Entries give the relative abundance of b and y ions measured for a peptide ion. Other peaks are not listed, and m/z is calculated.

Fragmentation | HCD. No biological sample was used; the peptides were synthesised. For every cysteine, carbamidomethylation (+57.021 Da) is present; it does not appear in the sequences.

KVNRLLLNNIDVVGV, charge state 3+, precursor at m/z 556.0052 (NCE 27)
118.086 | 19 "y1",
175.108 | 72 "y2",
228.171 | 1 "b2",
274.176 | 10 "y3",
362.745 | 1 "b6^2",
373.245 | 1 "y4",
419.287 | 1 "b7^2",
476.309 | 1 "b8^2",
498.315 | 1 "b4",
533.330 | 11 "b9^2",
589.872 | 9 "b10^2",
611.399 | 2 "b5",
647.385 | 100 "b11^2",
696.920 | 87 "b12^2",
724.483 | 4 "b6",
746.454 | 25 "b13^2",
774.965 | 9 "b14^2",
837.567 | 2 "b7",
951.610 | 1 "b8",
1065.653 | 1 "b9",
1178.737 | 1 "b10",
1293.764 | 1 "b11",
1392.832 | 1 "b12"

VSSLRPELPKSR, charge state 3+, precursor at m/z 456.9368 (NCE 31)
175.119 | 3 "y1",
187.108 | 4 "b2",
244.153 | 5 "y4^2",
262.151 | 1 "y2",
272.166 | 1 "b5^2",
300.695 | 1 "y5^2",
385.214 | 1 "b7^2",
390.246 | 1 "y3",
413.743 | 1 "y7^2",
441.756 | 1 "b8^2",
487.299 | 7 "y4",
491.793 | 1 "y8^2",
543.325 | 1 "b5",
548.335 | 3 "y9^2",
591.851 | 43 "y10^2",
600.383 | 2 "y5",
635.367 | 100 "y11^2",
729.425 | 1 "y6",
769.420 | 3 "b7",
826.478 | 4 "y7",
882.504 | 1 "b8"

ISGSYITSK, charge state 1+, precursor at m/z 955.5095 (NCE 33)
147.113 | 19 "y1",
234.145 | 34 "y2",
335.193 | 100 "y3",
345.177 | 29 "b4",
448.277 | 61 "y4",
508.240 | 81 "b5",
611.340 | 15 "y5",
621.324 | 16 "b6",
722.372 | 9 "b7",
755.393 | 23 "y7",
842.425 | 24 "y8"

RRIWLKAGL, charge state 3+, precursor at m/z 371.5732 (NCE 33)
132.102 | 100 "y1",
157.108 | 12 "b2^2",
189.123 | 32 "y2",
306.690 | 15 "b4^2",
344.213 | 5 "y6^2",
363.232 | 16 "b5^2",
388.255 | 7 "y4",
427.280 | 92 "b6^2",
462.798 | 13 "b7^2",
491.309 | 14 "b8^2",
501.340 | 14 "y5",
612.373 | 6 "b4",
725.457 | 12 "b5"

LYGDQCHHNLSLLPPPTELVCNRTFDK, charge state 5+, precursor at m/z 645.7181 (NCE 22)
147.113 | 2 "y1",
277.155 | 3 "b2",
442.528 | 1 "b11^3",
480.223 | 2 "b12^3",
493.914 | 2 "y12^3",
517.917 | 3 "b13^3",
520.253 | 3 "y8^2",
526.264 | 6 "y13^3",
550.268 | 9 "b14^3",
558.615 | 59 "y14^3",
576.795 | 3 "y9^2",
619.772 | 2 "b10^2",
641.316 | 15 "y10^2",
663.288 | 13 "b11^2",
691.840 | 9 "y11^2",
719.830 | 51 "b12^2",
740.367 | 42 "y12^2",
762.384 | 11 "b20^3",
776.372 | 100 "b13^2",
780.400 | 16 "y6",
788.893 | 40 "y13^2",
824.899 | 4 "b14^2",
837.419 | 26 "y14^2"

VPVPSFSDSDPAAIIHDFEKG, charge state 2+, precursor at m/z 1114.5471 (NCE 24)
197.128 | 8 "b2",
296.197 | 13 "b3",
480.245 | 5 "y4",
595.272 | 5 "y5",
732.331 | 11 "y6",
829.409 | 7 "b8",
845.415 | 12 "y7",
948.462 | 7 "b18^2",
958.499 | 5 "y8",
966.952 | 100 "y18^2",
1012.984 | 11 "b19^2",
1016.487 | 14 "y19^2",
1031.468 | 34 "b10",
1065.013 | 15 "y20^2",
1077.031 | 22 "b20^2",
1197.626 | 33 "y11",
1383.679 | 7 "b14",
1399.685 | 8 "y13",
1496.763 | 6 "b15"

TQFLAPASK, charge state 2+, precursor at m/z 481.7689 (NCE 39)
147.113 | 20 "y1",
230.114 | 44 "b2",
234.145 | 33 "y2",
305.182 | 9 "y3",
377.182 | 5 "b3",
402.235 | 100 "y4",
473.272 | 31 "y5",
586.356 | 10 "y6",
733.424 | 15 "y7"

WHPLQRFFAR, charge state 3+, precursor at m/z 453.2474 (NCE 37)
175.119 | 54 "y1",
246.156 | 6 "y2",
324.146 | 23 "b2",
393.224 | 4 "y3",
412.730 | 3 "y6^2",
469.272 | 6 "y7^2",
517.798 | 100 "y8^2",
540.293 | 12 "y4",
586.328 | 7 "y9^2",
662.341 | 3 "b5"

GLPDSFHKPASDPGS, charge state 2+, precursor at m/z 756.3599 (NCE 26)
171.113 | 2 "b2",
260.124 | 46 "y3",
375.151 | 2 "y4",
470.225 | 2 "b5",
565.267 | 4 "y11^2",
617.293 | 3 "b6",
626.801 | 11 "b12^2",
630.273 | 14 "y7",
671.307 | 100 "y13^2",
703.839 | 4 "b14^2",
727.849 | 2 "y14^2",
754.352 | 7 "b7",
758.368 | 8 "y8",
882.447 | 9 "b8",
895.427 | 8 "y9",
1042.495 | 4 "y10",
1050.537 | 2 "b10",
1129.527 | 3 "y11",
1137.569 | 2 "b11",
1244.554 | 2 "y12",
1252.596 | 32 "b12",
1341.607 | 8 "y13"

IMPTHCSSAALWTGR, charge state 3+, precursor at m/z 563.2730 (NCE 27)
175.119 | 2 "y1",
245.132 | 10 "b2",
333.188 | 8 "y3",
519.267 | 25 "y4",
623.293 | 18 "y11^2",
632.352 | 12 "y5",
673.817 | 8 "y12^2",
703.389 | 5 "y6",
722.344 | 100 "y13^2",
774.426 | 3 "y7",
787.864 | 13 "y14^2",
948.490 | 4 "y9",
1056.460 | 9 "b10",
1108.520 | 5 "y10"

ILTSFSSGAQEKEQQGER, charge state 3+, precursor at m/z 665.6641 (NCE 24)
175.119 | 1 "y1",
227.175 | 22 "b2",
328.223 | 4 "b3",
361.183 | 1 "y3",
415.255 | 1 "b4",
489.242 | 1 "y4",
566.273 | 1 "y9^2",
601.792 | 1 "y10^2",
617.300 | 1 "y5",
630.302 | 3 "y11^2",
673.818 | 5 "y12^2",
717.334 | 18 "y13^2",
746.343 | 1 "y6",
790.869 | 15 "y14^2",
834.385 | 24 "y15^2",
874.438 | 1 "y7",
884.908 | 100 "y16^2",
941.451 | 11 "y17^2"

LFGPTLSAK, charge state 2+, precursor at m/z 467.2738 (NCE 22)
147.113 | 1 "y1",
218.150 | 1 "y2",
261.160 | 29 "b2",
305.182 | 1 "y3",
308.687 | 2 "y6^2",
318.181 | 5 "b3",
337.198 | 3 "y7^2",
410.732 | 7 "y8^2",
418.266 | 1 "y4",
516.282 | 1 "b5",
519.314 | 1 "y5",
616.366 | 8 "y6",
629.366 | 1 "b6",
673.388 | 100 "y7",
787.435 | 1 "b8",
820.456 | 20 "y8"

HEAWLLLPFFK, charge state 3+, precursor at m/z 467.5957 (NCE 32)
147.113 | 11 "y1",
262.616 | 3 "b4^2",
267.109 | 24 "b2",
269.655 | 17 "y4^2",
294.181 | 43 "y2",
326.197 | 3 "y5^2",
338.146 | 17 "b3",
441.250 | 17 "y3",
524.225 | 30 "b4",
538.302 | 100 "y4",
637.309 | 59 "b5",
651.386 | 22 "y5",
750.393 | 31 "b6",
764.471 | 13 "y6"

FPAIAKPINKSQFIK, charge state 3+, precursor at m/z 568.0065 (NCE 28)
147.113 | 9 "y1",
245.128 | 21 "b2",
260.197 | 3 "y2",
316.166 | 12 "b3",
375.729 | 1 "y6^2",
407.265 | 2 "y3",
419.763 | 1 "b8^2",
429.250 | 4 "b4",
432.751 | 2 "y7^2",
500.287 | 2 "b5",
535.324 | 1 "y4",
537.819 | 12 "y9^2",
540.832 | 3 "b10^2",
601.866 | 9 "y10^2",
622.356 | 7 "y5",
628.382 | 2 "b6",
637.385 | 26 "y11^2",
648.377 | 2 "b12^2",
693.927 | 35 "y12^2",
721.911 | 2 "b13^2",
729.446 | 100 "y13^2",
750.451 | 3 "y6",
777.972 | 33 "y14^2",
838.519 | 1 "b8",
864.494 | 4 "y7",
952.561 | 1 "b9",
977.578 | 1 "y8",
1074.631 | 15 "y9",
1080.656 | 1 "b10",
1202.726 | 1 "y10",
1273.763 | 1 "y11"